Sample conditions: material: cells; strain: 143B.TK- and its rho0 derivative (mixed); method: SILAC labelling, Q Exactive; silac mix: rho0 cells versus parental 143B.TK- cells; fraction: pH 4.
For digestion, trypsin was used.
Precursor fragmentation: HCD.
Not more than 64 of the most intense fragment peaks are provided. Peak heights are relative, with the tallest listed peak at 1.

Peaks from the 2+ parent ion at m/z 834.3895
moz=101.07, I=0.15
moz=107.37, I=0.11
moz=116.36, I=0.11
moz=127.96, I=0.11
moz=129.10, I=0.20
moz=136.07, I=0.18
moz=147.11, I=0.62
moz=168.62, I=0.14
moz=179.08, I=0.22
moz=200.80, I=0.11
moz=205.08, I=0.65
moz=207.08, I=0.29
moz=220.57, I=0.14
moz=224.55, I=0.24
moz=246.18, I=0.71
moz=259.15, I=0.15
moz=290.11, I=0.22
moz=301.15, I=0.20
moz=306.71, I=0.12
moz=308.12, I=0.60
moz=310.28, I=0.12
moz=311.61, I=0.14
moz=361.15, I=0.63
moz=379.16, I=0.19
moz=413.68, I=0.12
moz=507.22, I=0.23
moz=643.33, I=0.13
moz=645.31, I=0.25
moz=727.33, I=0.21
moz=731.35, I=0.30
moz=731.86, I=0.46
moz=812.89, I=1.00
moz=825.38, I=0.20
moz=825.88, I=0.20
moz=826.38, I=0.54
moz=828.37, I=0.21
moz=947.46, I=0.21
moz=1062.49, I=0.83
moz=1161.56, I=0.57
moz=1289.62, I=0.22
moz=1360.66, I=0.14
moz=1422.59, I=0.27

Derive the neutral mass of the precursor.
1666.764 Da, which is the difference m/z − 1.00728 multiplied by 2.

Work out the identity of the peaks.
ion	m/z
y1	147.11
y2	246.18
y8	947.46
y9	1062.49
y10	1161.56
y11	1289.62
y11^2	645.31
y12	1360.66
y13^2	731.35
b1	207.08
b2	308.12
b3	379.16
b4	507.22
b12	1422.59
y1-H2O	129.10
b2-H2O	290.11
b3-H2O	361.15
a1	179.08
precursor-H2O^2	825.38
precursor-NH3^2	825.88
internal TAQ	301.15
Q immonium	101.07
Y immonium	136.07
y13^2 13C	731.86

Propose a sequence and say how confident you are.
(+43.01)-YTAQVDAEEKEDVK
How sure: near certain

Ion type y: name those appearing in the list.
y1, y2, y8, y9, y10, y11, y12 and y13.

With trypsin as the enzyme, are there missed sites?
Number missed: 1, directly after K10.

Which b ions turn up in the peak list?
b1, b2, b3, b4 and b12.